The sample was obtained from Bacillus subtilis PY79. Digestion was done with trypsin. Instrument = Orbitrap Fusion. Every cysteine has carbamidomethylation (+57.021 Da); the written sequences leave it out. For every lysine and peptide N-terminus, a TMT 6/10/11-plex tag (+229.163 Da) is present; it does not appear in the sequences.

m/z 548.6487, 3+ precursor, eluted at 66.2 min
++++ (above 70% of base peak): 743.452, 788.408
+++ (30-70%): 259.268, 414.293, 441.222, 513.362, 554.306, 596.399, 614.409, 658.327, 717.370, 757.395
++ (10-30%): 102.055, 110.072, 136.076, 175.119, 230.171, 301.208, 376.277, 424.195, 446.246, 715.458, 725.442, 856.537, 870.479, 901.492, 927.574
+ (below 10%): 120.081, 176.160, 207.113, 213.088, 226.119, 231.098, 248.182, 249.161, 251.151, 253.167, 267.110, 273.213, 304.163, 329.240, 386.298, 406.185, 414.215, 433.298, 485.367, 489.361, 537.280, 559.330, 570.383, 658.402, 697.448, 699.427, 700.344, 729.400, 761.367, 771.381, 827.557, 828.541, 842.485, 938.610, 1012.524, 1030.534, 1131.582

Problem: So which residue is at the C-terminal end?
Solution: It is arginine (R).

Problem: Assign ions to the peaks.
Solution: y1 +R (175.119), y2 +E (304.163), y3 +H (441.222), y4 +L (554.306), y5 +Y (717.370), y6 +A (788.408), y7 +L (901.492), y8 +E (1030.534), y9 +T (1131.582), b1 +A (301.208), b2 +L (414.293), b3 +V (513.362), b4 +T (614.409), b5 +E (743.452), b6 +L (856.537), b7 +A (927.574), y3-NH3 (424.195), y4-NH3 (537.280), y5-NH3 (700.344), y6-NH3 (771.381), y8-H2O (1012.524), b4-H2O (596.399), b5-H2O (725.442), a1 (273.213), a2 (386.298), a3 (485.367), a5 (715.458), a6 (828.541), int(TE-H2O) (213.088), int(TE) (231.098), int(LH) (251.151), int(HE) (267.110), int(YLH) (414.215), E immonium (102.055), H immonium (110.072), Y immonium (136.076), intact tag (230.171)

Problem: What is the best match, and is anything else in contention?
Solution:
#1 ALVTELAYLHER, probability 99%

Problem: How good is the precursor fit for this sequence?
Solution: m/z (calc) = 548.6488; error = -0.2 ppm.

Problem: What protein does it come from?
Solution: Adenylosuccinate synthetase (purA, P29726), residues 78 to 89.